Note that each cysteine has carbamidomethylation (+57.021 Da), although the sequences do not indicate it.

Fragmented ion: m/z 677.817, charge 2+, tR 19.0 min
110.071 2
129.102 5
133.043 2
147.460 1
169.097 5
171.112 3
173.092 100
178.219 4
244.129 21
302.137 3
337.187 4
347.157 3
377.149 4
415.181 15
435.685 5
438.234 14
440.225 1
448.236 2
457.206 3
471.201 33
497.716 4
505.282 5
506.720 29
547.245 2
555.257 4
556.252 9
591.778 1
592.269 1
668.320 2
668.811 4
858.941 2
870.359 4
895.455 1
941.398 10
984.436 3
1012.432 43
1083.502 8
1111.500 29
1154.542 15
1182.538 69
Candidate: ARPDDEEGAAVAPG
P(correct): 99%
Modified residues: none
Elemental formula: C55H87N17O23
Backbone bonds with an ion: 7 of 13
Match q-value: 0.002
Observed mass: 1353.619 Da
Cleavage: one end was not made by the enzyme
Order taken from the database: A1-D4, E6-G8, P13-G14
Annotated peaks: 173.092: y2; 1182.538: b12; 1012.432: b10; 471.201: b9(2+); 506.720: b10(2+); 1111.500: b11; 244.129: y3; 1154.542: a12; 941.398: b9; 556.252: b11(2+); 1083.502: a11; 169.097: internal AP; 435.685: b8(2+); 870.359: b8; 497.716: b10-H2O(2+); 668.811: precursor-H2O(2+); 555.257: b5; 984.436: a10; 171.112: internal AV; 547.245: b11-H2O(2+); 440.225: b4; 591.778: b12(2+); 592.269: b12(2+) isotope

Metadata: The sample: run type: standard; material: synthetic tryptic peptide pool. MS instrument: Orbitrap Fusion ETD | fragmentation: HCD. Sample: chemically synthesised peptides.